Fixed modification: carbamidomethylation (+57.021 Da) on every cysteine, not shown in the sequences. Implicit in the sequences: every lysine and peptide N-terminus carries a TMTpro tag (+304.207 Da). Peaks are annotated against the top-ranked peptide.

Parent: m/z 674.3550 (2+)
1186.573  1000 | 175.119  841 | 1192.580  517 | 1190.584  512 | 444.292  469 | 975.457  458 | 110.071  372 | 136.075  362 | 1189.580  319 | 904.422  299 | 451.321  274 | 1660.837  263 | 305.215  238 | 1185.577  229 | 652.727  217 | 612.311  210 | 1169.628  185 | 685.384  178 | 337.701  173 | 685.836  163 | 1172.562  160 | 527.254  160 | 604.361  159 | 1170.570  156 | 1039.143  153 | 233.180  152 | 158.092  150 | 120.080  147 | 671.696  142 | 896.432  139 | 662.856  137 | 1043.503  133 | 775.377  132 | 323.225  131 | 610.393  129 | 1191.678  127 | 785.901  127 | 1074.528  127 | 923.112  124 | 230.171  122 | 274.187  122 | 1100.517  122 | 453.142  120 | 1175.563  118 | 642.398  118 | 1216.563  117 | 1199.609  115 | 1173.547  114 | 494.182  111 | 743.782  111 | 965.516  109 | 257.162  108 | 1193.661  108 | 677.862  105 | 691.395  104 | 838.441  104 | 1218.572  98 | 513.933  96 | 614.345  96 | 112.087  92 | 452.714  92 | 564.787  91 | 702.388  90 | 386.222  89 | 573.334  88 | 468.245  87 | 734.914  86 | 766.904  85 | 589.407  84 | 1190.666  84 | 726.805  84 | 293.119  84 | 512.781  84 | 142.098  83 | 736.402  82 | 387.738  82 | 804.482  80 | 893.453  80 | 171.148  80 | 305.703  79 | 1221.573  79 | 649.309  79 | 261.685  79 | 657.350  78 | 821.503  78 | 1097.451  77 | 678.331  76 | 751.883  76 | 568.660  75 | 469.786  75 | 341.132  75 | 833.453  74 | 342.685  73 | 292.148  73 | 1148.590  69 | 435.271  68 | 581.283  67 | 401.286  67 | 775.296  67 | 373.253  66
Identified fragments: 175.119 is y1 +R, 274.187 is y2 +V, 373.253 is y3 +V, 444.292 is y4 +A, 573.334 is y5 +E, 736.402 is y6 +Y, 896.432 is y7 +C, 612.311 is b2 +FC, 775.377 is b3 +Y, 904.422 is b4 +E, 975.457 is b5 +A, 1074.528 is b6 +V, 158.092 is y1-NH3, 257.162 is y2-NH3, 453.142 is internal CYE, 112.087 is imm(R-NH3), 120.080 is imm(F), 136.075 is imm(Y), 305.215 is intact tag
Peptide candidates:
1. FCYEAVVR [0.99]
Calculated monoisotopic mass: 1346.6977 Da
Precursor mass error: -1.7 ppm
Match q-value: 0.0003
Protein: Tyrosine-protein phosphatase non-receptor type 23 (PTPN23, Q9H3S7)
Position in protein: 1444-1451
Species: Homo sapiens

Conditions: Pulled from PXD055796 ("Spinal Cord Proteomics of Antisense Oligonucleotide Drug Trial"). organism=Homo sapiens. Sample details: run type: fraction series; material: spinal cord tissue; extract: high-pH reversed-phase peptide fraction; fraction: 87. enzyme=trypsin. Instrument: Orbitrap Astral; fragmentation: HCD.